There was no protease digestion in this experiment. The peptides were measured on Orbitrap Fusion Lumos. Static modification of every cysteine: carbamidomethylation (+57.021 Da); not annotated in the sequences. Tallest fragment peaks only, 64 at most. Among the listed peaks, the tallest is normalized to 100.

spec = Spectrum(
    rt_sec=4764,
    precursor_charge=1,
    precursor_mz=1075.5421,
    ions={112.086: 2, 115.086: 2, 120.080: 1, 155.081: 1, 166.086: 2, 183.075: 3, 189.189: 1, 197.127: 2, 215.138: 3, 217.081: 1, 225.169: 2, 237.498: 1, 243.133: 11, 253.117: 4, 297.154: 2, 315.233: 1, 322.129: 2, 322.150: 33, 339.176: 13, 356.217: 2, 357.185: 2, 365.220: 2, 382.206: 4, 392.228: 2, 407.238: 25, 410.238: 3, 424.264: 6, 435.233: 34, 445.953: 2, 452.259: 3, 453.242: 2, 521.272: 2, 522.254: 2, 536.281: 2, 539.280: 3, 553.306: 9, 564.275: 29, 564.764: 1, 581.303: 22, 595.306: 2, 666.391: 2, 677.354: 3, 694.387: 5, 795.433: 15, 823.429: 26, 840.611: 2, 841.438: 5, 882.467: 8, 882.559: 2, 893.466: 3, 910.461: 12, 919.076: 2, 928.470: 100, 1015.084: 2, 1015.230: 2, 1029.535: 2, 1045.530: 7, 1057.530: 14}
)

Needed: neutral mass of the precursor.
Computed: 1074.535 Da. Method: (m/z − 1.00728) × 1.

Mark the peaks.
166.086 [y1 +F], 253.117 [y2 +S], 893.466 [y7], 183.075 [b2 +(pyro)-QA], 339.176 [b3 +R], 452.259 [b4 +I], 581.303 [b5 +E], 694.387 [b6 +I], 823.429 [b7 +E], 910.461 [b8 +S], 435.233 [b4-NH3], 564.275 [b5-NH3], 677.354 [b6-NH3], 155.081 [a2], 424.264 [a4], 553.306 [a5], 666.391 [a6], 795.433 [a7], 882.467 [a8], 1057.530 [prec-H2O], 356.217 [int. IEI], 112.086 [imm. R-NH3], 120.080 [imm. F]

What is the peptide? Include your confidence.
(pyro)-QARIEIESF
Posterior probability: 0.99

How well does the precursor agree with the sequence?
Calculation gives m/z 1075.5419, hence an error of +0.2 ppm.